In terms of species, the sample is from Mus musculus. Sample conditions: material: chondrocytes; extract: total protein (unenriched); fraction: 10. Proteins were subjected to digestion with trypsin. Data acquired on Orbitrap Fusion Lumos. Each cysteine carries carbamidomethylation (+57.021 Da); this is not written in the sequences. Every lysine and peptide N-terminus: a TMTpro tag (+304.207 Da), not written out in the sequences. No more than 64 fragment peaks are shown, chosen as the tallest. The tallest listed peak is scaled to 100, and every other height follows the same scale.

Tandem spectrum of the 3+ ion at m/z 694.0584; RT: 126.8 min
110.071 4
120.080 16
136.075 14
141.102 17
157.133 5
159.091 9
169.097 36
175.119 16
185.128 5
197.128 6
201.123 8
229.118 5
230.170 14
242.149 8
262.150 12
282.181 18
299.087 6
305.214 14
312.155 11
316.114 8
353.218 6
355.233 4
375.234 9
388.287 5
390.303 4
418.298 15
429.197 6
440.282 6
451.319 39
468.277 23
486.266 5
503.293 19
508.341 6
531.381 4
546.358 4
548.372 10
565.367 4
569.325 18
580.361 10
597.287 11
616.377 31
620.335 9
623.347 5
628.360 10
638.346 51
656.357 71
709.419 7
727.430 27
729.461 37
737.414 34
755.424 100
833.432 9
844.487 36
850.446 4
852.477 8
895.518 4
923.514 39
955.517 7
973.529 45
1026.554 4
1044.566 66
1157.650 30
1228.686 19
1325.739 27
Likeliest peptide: YTSVPALAEDILQLSR
ID confidence: almost certain
Molecular formula: C87[13C]7H155N21[15N]2O29; Mass error: -0.1 ppm; Observed mass: 2079.153 Da
Assigned peaks:
755.424  b4
656.357  b3
1044.566  y9
638.346  b3-H2O
973.529  y8
923.514  b6
729.461  y6
844.487  y7
169.097  internal-PA
737.414  b4-H2O
616.377  y5
1157.650  y10
1325.739  y12
727.430  a4
468.277  b1
1228.686  y11
503.293  y4
569.325  b2
282.181  internal-PAL
141.102  internal-PA-CO
175.119  y1
305.214  intact tag
136.075  immonium Y
262.150  y2
597.287  internal-PALAED
628.360  a3
375.234  y3
242.149  internal-LQ
316.114  internal-AED
201.123  internal-LS
852.477  b5
955.517  y8-H2O
429.197  internal-LAED
440.282  a1
353.218  internal-PALA
197.128  internal-VP
185.128  internal-AL
486.266  y4-NH3
157.133  internal-AL-CO
229.118  internal-DI
1026.554  y9-H2O
895.518  a6
355.233  internal-ILQ